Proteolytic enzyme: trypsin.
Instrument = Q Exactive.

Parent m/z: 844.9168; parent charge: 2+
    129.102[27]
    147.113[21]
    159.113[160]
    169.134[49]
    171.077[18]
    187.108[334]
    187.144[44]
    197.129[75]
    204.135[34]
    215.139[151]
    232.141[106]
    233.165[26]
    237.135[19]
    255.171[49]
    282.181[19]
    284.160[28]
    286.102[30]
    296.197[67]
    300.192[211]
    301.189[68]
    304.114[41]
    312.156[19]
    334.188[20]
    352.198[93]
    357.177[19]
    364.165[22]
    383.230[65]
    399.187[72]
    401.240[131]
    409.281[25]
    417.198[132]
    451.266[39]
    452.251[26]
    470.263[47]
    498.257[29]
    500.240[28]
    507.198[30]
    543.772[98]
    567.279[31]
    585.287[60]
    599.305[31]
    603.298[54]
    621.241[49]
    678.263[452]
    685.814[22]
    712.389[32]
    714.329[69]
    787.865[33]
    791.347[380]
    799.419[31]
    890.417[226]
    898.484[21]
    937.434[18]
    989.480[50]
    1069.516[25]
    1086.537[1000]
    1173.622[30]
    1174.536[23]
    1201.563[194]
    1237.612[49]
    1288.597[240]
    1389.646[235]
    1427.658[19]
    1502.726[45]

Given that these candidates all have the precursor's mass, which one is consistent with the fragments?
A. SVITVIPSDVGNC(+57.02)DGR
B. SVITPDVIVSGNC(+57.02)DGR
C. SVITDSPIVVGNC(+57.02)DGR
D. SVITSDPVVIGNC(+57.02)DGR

D - SVITSDPVVIGNC(+57.02)DGR. The b and y ion matches total 10 for A, 11 for B, 14 for C and 19 for D.

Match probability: 99%
Identified fragments: 159.11 is a(2), 169.13 is int(PV-28), 187.11 is b(2), 187.14 is int(IT-28), 197.13 is int(PV), 215.14 is int(IT), 232.14 is y(2), 282.18 is b(3)-18, 286.10 is int(TSD-18), 296.20 is int(PVV), 300.19 is b(3), 304.11 is int(TSD), 312.16 is int(DPV), 383.23 is b(4)-18, 399.19 is int(SDPV), 401.24 is b(4), 409.28 is int(PVVI), 417.20 is int(ITSD), 470.26 is b(5)-18, 507.20 is y(4), 543.77 is y(10)^2+, 585.29 is b(6)-18, 603.30 is b(6), 621.24 is y(5), 678.26 is y(6), 791.35 is y(7), 799.42 is b(8), 890.42 is y(8), 898.48 is b(9), 989.48 is y(9), 1069.52 is y(10)-17, 1086.54 is y(10), 1201.56 is y(11), 1288.60 is y(12), 1389.65 is y(13), 1502.73 is y(14)